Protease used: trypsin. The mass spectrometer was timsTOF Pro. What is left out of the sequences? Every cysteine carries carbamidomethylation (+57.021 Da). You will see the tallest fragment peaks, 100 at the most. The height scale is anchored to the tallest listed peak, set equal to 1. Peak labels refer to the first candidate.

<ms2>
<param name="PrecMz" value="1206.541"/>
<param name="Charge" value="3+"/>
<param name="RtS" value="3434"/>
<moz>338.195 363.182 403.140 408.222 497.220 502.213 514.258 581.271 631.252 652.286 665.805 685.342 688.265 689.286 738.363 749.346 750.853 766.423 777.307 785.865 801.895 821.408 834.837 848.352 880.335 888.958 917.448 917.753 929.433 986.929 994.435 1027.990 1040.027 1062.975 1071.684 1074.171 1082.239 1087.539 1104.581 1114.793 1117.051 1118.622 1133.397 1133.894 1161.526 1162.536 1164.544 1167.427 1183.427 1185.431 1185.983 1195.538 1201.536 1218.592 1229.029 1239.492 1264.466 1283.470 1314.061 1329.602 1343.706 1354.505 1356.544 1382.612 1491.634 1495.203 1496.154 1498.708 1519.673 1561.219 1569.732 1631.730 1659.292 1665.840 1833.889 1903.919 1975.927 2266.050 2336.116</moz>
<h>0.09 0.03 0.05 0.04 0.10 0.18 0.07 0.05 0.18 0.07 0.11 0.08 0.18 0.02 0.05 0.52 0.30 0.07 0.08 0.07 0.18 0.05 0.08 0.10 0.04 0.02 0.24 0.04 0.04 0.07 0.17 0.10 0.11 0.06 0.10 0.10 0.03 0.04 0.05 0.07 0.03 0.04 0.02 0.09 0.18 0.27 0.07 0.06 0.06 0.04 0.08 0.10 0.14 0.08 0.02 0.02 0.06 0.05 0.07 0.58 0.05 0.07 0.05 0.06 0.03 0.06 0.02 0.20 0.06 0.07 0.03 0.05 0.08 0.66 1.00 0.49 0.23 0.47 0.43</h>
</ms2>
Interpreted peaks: {"363.182": "y3 +TDK", "581.271": "y5 +AM[Oxidation]", "652.286": "y6 +A", "749.346": "y7 +P", "497.220": "y9^2 +PM[Oxidation]", "1161.526": "y11 +PA", "1329.602": "y13 +PA", "1833.889": "y19", "917.448": "y19^2", "1975.927": "y21 +AA", "2336.116": "y25", "403.140": "b4", "502.213": "b5 +V", "631.252": "b6 +E", "688.265": "b7 +G", "1183.427": "b11", "929.433": "y9-64", "1382.612": "y14-18", "1264.466": "b12-18"}
What it could be:
1. DDATVEGCDGYVASTTAAPAPAPAPAPAPM[Oxidation]PAAM[Oxidation]TDK [0.90]
PTMs: oxidation on M30 and oxidation on M34
Chemical formula: C152H237N39O57S3
Theoretical neutral mass: 3616.6008 Da
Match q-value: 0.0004
Observed mass: 3616.601 Da